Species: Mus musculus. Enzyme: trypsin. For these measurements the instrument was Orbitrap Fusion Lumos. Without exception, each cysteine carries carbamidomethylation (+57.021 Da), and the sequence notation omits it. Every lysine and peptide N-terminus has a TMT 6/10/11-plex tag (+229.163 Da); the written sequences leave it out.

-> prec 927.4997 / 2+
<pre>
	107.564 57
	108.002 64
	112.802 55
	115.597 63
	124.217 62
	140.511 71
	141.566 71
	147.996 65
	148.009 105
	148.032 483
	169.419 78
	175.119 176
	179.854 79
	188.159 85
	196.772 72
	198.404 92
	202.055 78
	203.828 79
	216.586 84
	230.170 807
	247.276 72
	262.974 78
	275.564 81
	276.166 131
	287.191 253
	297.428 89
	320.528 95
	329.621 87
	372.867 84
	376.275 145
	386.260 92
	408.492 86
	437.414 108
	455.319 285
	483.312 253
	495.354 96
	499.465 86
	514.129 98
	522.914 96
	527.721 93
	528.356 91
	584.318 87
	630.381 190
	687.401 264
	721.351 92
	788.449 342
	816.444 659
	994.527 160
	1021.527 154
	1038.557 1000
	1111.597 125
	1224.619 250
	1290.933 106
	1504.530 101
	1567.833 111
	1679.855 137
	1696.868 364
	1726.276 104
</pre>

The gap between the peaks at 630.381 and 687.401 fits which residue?
A residue mass of 57.021, that of glycine (G), matches the observed gap of 57.020.

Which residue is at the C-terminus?
It is arginine (R).

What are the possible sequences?
GPVFGEPPTPLQETR
Confidence in the match: 0.99

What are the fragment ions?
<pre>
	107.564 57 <?>
	108.002 64 <?>
	112.802 55 <?>
	115.597 63 <?>
	124.217 62 <?>
	140.511 71 <?>
	141.566 71 <?>
	147.996 65 <?>
	148.009 105 <?>
	148.032 483 <?>
	169.419 78 <?>
	175.119 176 <y(1)+>
	179.854 79 <?>
	188.159 85 <?>
	196.772 72 <?>
	198.404 92 <?>
	202.055 78 <?>
	203.828 79 <?>
	216.586 84 <?>
	230.170 807 <intact tag>
	247.276 72 <?>
	262.974 78 <?>
	275.564 81 <?>
	276.166 131 <y(2)+>
	287.191 253 <b(1)+>
	297.428 89 <?>
	320.528 95 <?>
	329.621 87 <?>
	372.867 84 <?>
	376.275 145 <?>
	386.260 92 <?>
	408.492 86 <?>
	437.414 108 <?>
	455.319 285 <a(3)+>
	483.312 253 <b(3)+>
	495.354 96 <?>
	499.465 86 <?>
	514.129 98 <?>
	522.914 96 <?>
	527.721 93 <?>
	528.356 91 <?>
	584.318 87 <?>
	630.381 190 <b(4)+>
	687.401 264 <b(5)+>
	721.351 92 <?>
	788.449 342 <a(6)+>
	816.444 659 <b(6)+>
	994.527 160 <?>
	1021.527 154 <y(9)-NH3+>
	1038.557 1000 <y(9)+>
	1111.597 125 <b(9)+>
	1224.619 250 <y(11)+>
	1290.933 106 <?>
	1504.530 101 <?>
	1567.833 111 <?>
	1679.855 137 <?>
	1696.868 364 <?>
	1726.276 104 <?>
</pre>